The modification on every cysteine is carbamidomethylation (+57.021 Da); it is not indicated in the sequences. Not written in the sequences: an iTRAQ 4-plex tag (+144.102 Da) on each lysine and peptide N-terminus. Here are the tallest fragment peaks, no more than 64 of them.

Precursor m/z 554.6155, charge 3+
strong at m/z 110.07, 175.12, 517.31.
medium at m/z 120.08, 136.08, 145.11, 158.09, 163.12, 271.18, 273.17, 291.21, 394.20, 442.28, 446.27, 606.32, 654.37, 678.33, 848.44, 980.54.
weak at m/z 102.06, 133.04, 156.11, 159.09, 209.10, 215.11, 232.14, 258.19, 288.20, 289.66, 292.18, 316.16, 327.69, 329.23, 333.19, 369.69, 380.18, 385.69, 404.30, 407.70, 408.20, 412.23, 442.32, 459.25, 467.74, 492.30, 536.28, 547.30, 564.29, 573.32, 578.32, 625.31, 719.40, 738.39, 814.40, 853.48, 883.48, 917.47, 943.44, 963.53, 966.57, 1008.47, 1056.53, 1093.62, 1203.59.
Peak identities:
mz,ion
175.12,y(1)
232.14,y(2)
333.19,y(3)
446.27,y(4)
517.31,y(5)
654.37,y(6)
327.69,y(6)(2+)
814.40,y(7)
407.70,y(7)(2+)
943.44,y(8)
1056.53,y(9)
1203.59,y(10)
273.17,b(1)
459.25,b(2)
606.32,b(3)
719.40,b(4)
848.44,b(5)
1008.47,b(6)
158.09,y(1)-17
215.11,y(2)-17
316.16,y(3)-17
578.32,a(3)
209.10,internal HA
102.06,immonium E
110.07,immonium H
120.08,immonium F
133.04,immonium C(cam)
159.09,immonium W
145.11,tag ion
Call: QWFIECHALTGR
Confidence: near certain
Mods: only the fixed ones
Chemical formula: C72[13C]3H112N21[15N]O19S
Calculated monoisotopic mass: 1660.8266 Da
Source protein: IQ and AAA domain-containing protein 1-like (Iqca1l, A6H690)
Residues: 302-313
Protein's organism: Mus musculus
Neutral mass: 1660.825 Da
Order not fixed by the main ion series: none

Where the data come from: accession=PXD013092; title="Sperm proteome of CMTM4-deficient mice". Sample organism: Mus musculus. The sample: material: sperm; itraq mix: Cmtm4 knockout and wild type. The protease used was trypsin. MS used: Q Exactive.